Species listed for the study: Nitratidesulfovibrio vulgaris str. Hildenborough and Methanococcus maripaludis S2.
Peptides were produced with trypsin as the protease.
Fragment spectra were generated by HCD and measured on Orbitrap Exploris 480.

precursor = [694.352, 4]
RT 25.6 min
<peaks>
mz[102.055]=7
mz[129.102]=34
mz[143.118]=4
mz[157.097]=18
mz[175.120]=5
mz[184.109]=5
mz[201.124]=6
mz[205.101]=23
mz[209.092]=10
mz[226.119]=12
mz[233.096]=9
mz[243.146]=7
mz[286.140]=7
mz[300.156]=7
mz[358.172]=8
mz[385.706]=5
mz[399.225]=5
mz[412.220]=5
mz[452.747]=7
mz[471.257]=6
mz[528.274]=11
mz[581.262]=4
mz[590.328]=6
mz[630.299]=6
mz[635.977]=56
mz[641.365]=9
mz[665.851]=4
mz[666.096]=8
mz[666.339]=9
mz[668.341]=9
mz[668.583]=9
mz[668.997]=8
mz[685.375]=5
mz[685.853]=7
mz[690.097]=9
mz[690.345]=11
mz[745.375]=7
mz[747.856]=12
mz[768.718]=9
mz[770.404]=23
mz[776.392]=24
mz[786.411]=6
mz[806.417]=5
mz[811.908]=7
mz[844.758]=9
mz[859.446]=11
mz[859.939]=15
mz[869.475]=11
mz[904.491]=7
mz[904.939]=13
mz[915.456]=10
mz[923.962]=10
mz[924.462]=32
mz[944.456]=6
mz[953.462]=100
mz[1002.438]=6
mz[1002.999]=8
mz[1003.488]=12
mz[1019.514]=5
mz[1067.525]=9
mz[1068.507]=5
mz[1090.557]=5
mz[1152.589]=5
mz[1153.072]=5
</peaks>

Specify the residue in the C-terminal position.
Arginine, i.e. R.

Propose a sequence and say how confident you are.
{"NKDLGIEVPGEKSMWADKGENSLTR": "99%"}

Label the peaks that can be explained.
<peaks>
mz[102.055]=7 imm(E)
mz[129.102]=34 n/a
mz[143.118]=4 n/a
mz[157.097]=18 n/a
mz[175.120]=5 y1+
mz[184.109]=5 n/a
mz[201.124]=6 internal SL
mz[205.101]=23 n/a
mz[209.092]=10 n/a
mz[226.119]=12 b2-NH3+
mz[233.096]=9 n/a
mz[243.146]=7 b2+
mz[286.140]=7 internal DLG
mz[300.156]=7 internal GIE
mz[358.172]=8 b3+
mz[385.706]=5 b7++
mz[399.225]=5 internal DLGI
mz[412.220]=5 internal PGEK
mz[452.747]=7 y8++
mz[471.257]=6 b4+
mz[528.274]=11 b5+
mz[581.262]=4 n/a
mz[590.328]=6 y5+
mz[630.299]=6 y11-NH3++
mz[635.977]=56 y17+++
mz[641.365]=9 b6+
mz[665.851]=4 n/a
mz[666.096]=8 n/a
mz[666.339]=9 n/a
mz[668.341]=9 n/a
mz[668.583]=9 n/a
mz[668.997]=8 y18+++
mz[685.375]=5 n/a
mz[685.853]=7 n/a
mz[690.097]=9 precursor-NH3++++
mz[690.345]=11 precursor-NH3++++ 13C
mz[745.375]=7 n/a
mz[747.856]=12 y13++
mz[768.718]=9 y21+++
mz[770.404]=23 b7+
mz[776.392]=24 y7+
mz[786.411]=6 n/a
mz[806.417]=5 y22+++
mz[811.908]=7 y14++
mz[844.758]=9 y23+++
mz[859.446]=11 n/a
mz[859.939]=15 n/a
mz[869.475]=11 b8+
mz[904.491]=7 y8+
mz[904.939]=13 y16++
mz[915.456]=10 n/a
mz[923.962]=10 n/a
mz[924.462]=32 n/a
mz[944.456]=6 y17-H2O++
mz[953.462]=100 y17++
mz[1002.438]=6 n/a
mz[1002.999]=8 y18++
mz[1003.488]=12 n/a
mz[1019.514]=5 y9+
mz[1067.525]=9 y19++
mz[1068.507]=5 n/a
mz[1090.557]=5 y10+
mz[1152.589]=5 b11+
mz[1153.072]=5 n/a
</peaks>

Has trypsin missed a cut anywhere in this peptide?
3 (after K2, K12 and K18).